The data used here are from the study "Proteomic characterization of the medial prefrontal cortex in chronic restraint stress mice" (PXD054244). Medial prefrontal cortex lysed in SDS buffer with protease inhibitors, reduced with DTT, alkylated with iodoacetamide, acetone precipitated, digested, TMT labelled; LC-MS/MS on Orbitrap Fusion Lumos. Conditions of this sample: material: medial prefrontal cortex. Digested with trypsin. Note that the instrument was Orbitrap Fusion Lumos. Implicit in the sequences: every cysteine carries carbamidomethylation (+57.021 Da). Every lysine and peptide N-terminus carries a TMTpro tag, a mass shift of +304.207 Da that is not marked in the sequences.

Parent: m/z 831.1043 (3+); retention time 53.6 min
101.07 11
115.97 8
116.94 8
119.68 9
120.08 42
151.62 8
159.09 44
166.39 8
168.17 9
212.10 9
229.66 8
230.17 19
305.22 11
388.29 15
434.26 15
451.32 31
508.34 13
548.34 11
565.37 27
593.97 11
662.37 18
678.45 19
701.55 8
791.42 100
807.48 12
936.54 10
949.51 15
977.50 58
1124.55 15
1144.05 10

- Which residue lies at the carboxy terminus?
  Lysine, written K.

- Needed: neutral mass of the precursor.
  2490.291 Da [(m/z − 1.00728) × 3].

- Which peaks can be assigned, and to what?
  imm Q = 101.07, imm F = 120.08, imm W = 159.09, whole tag = 305.22, b1 = 434.26, y1 = 451.32, y2-NH3 = 548.34, y2 = 565.37, b3 = 662.37, y3 = 678.45, b4 = 791.42, y5 = 936.54, b5 = 977.50, b6 = 1124.55

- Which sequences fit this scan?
  EVEEWFTTQTEELNK, 99%

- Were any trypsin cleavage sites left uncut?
  There are none.

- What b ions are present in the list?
  b1, b3, b4, b5 and b6.

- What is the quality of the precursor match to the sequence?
  With a calculated m/z of 831.0998, the error comes to +5.4 ppm.

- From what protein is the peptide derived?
  Keratin, type I cuticular Ha1 (Krt31, Q61765), residues 242 to 256; the same sequence is also encoded elsewhere (other genes: 1).